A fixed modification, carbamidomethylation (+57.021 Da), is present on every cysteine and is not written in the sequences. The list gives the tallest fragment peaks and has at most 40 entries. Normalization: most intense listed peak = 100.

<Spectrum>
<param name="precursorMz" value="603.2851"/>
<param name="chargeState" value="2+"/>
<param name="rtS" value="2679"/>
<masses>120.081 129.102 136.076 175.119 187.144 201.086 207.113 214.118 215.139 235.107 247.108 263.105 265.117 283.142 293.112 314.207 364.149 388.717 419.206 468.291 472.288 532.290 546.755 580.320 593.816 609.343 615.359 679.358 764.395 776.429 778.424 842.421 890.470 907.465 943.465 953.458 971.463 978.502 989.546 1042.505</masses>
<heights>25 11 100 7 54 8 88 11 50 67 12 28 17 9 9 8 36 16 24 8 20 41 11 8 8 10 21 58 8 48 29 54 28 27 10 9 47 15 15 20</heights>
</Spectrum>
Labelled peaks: 120.081 imm(F); 136.076 imm(Y); 201.086 int AE; 207.113 a2; 235.107 b2; 263.105 y2; 265.117 int EY-CO; 293.112 int EY; 364.149 b3; 419.206 y3; 468.291 y4-CH4SO; 532.290 y4; 580.320 int YFLR; 615.359 y5-CH4SO; 679.358 y5; 778.424 y6-CH4SO; 842.421 y6; 907.465 y7-CH4SO; 943.465 b7; 953.458 y7-H2O; 971.463 y7; 978.502 y8-CH4SO; 1042.505 y8
Top candidate: YAEYFLRPM[Oxidation]
Reliability: near certain, 99%
Chemical formula: C57H80N12O15S
Mass error: -2.5 ppm
From protein: Importin-5 (IPO5, O00410)
Protein's organism: Homo sapiens
Precursor neutral mass: 1204.556 Da

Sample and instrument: The origin of the sample is Homo sapiens. Which fragmentation method? HCD.